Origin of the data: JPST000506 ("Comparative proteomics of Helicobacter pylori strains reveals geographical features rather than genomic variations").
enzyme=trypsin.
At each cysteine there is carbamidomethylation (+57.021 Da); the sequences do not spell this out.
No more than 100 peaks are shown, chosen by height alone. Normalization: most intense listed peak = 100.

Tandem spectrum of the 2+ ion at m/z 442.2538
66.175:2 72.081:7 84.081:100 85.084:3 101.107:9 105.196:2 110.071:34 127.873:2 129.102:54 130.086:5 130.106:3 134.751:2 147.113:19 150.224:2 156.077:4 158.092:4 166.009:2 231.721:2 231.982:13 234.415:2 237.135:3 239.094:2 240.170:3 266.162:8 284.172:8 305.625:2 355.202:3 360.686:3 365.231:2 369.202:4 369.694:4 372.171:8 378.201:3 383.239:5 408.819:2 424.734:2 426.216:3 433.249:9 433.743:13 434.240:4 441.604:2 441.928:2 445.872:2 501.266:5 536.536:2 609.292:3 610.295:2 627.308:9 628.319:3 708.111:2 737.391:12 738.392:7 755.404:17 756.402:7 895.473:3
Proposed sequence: KKEDVHK [0.98]
PTMs: none | Molecular formula: C38H66N12O12 | Monoisotopic mass: 882.4923 Da | Error: +0.8 ppm | Cleavages seen: 5 of 6 | From protein: Small ribosomal subunit protein uS7 (rpsG, P66609) | Residues: 136-142 | Organism: Helicobacter pylori | Observed mass: 882.493 Da | Order not fixed by the main ion series: E3-D4
Peak annotations:
* 84.081 = K-NH3 immonium
* 129.102 = y1-H2O
* 110.071 = H immonium
* 147.113 = y1
* 755.404 = y6
* 433.743 = prec-NH3²⁺
* 737.391 = b6
* 101.107 = a1
* 627.308 = y5
* 433.249 = prec-H2O²⁺
* 284.172 = y2
* 266.162 = y2-H2O
* 756.402 = y6 isotope
* 738.392 = b6 isotope
* 72.081 = V immonium
* 383.239 = y3
* 130.086 = y1-NH3
* 501.266 = b4
* 369.202 = b6²⁺
* 434.240 = prec-NH3²⁺ isotope
* 369.694 = y6-NH3²⁺
* 130.106 = y1-H2O isotope
* 609.292 = y5-H2O
* 240.170 = b2-NH3
* 378.201 = y6²⁺
* 360.686 = b6-NH3²⁺
* 85.084 = K-NH3 immonium isotope
* 237.135 = int VH
* 365.231 = y3-H2O
* 610.295 = y5-H2O isotope